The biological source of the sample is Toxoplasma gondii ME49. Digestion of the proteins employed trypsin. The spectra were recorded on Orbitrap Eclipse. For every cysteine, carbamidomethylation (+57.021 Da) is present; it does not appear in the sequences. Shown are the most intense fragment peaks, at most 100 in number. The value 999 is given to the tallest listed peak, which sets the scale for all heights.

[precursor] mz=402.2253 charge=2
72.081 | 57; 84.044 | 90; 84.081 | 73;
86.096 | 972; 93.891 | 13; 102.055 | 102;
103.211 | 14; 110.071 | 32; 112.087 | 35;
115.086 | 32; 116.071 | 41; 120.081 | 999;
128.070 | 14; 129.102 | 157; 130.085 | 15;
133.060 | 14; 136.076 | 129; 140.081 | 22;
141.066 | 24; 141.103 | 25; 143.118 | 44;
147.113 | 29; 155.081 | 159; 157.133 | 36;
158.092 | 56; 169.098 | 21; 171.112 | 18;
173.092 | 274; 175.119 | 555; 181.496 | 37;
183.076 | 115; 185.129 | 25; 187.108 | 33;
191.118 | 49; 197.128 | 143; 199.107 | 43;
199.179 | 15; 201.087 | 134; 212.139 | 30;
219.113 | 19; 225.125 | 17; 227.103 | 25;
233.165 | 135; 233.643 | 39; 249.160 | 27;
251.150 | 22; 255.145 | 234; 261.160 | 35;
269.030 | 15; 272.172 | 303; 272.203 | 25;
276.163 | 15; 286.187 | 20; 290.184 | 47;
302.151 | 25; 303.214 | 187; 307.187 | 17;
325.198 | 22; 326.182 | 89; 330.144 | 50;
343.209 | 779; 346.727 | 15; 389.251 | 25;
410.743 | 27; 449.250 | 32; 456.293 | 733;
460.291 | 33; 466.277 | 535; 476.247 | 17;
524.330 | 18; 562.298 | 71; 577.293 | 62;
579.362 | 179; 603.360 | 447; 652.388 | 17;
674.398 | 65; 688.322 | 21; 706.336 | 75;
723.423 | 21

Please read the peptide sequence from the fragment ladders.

Taking the precursor at m/z 402.2253 with its charge of 2+, we get a neutral mass of 802.436 Da.

Start at 19.018 (water plus a proton) and follow the y series from the C-terminus:
y1 175.119: +156.101 = R
y2 272.172: +97.053 = P
y3 343.209: +71.037 = A
y4 456.293: +113.084 = L/I
y5 603.360: +147.067 = F
y6 674.398: +71.038 = A
Between the last y ion and the whole peptide (MH+): 129.05 = E

The match is EAFLAPR (calculated mass 802.434 Da). Caveat: nothing in these steps tells L from I.

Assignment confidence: 0.99
Fragment annotation:
E-H2O immonium	84.044
L/I immonium	86.096
a1	102.055
R-NH3 immonium	112.087
F immonium	120.081
internal AP-CO	141.103
internal LA-CO	157.133
y1-NH3	158.092
internal AP	169.098
a2	173.092
y1	175.119
b2-H2O	183.076
internal LA	185.129
internal AF-CO	191.118
b2	201.087
internal AF	219.113
internal FL-CO	233.165
y2-NH3	255.145
internal FL	261.160
y2	272.172
y3-H2O	325.198
y3-NH3	326.182
b3-H2O	330.144
y3	343.209
y4	456.293
y5	603.360
y6	674.398